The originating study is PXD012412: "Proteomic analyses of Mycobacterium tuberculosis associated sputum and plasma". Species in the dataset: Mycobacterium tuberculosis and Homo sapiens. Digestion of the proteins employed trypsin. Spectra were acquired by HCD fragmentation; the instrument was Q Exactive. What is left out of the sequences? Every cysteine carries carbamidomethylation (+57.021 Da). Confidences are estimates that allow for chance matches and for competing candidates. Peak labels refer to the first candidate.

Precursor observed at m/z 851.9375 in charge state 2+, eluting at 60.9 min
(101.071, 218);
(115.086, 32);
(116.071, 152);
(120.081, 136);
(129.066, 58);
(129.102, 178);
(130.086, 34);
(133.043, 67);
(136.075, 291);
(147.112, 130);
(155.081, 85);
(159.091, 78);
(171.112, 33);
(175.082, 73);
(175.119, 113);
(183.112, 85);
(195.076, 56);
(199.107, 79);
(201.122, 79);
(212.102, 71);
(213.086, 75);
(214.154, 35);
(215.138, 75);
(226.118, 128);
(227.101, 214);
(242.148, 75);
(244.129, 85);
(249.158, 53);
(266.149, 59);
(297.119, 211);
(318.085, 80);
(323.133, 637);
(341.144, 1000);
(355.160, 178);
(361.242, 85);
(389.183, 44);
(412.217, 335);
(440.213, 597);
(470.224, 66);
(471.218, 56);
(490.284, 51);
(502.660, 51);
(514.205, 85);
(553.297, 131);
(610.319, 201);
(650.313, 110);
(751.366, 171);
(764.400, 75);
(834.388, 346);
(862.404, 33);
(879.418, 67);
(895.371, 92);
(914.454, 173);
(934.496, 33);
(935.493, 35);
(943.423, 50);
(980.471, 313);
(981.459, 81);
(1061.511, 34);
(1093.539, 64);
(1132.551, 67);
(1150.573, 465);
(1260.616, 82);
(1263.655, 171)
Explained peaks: Q immonium 101.07 | y1-H2O+ 129.10 | y1-NH3+ 130.09 | C(cam) immonium 133.04 | y1+ 147.11 | int(LG) 171.11 | b2-H2O+ 195.08 | b2+ 213.09 | int(LT) 215.14 | b3-H2O+ 323.13 | b3+ 341.14 | y3+ 361.24 | a4+ 412.22 | b4+ 440.21 | y4+ 490.28 | b5+ 553.30 | b6+ 610.32 | y5+ 650.31 | y6+ 751.37 | y7-NH3+ 862.40 | y7+ 879.42 | b9-H2O+ 934.50 | b9-H2O+ iso1 935.49 | y8+ 980.47 | y9+ 1093.54 | y10-H2O+ 1132.55 | y10+ 1150.57 | y11+ 1263.66
Proposed peptide: (pyro)-QTQVLGLTQTCETLK (99%)
Modifications: cyclisation to pyroglutamate on the N-terminus; Elemental formula: C72H123N19O26S; Share of listed intensity explained: 60%; Cleavages seen: 12 of 14; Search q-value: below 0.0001; Protein match: Integrin alpha-M (ITGAM, P11215); Measured neutral mass: 1701.860 Da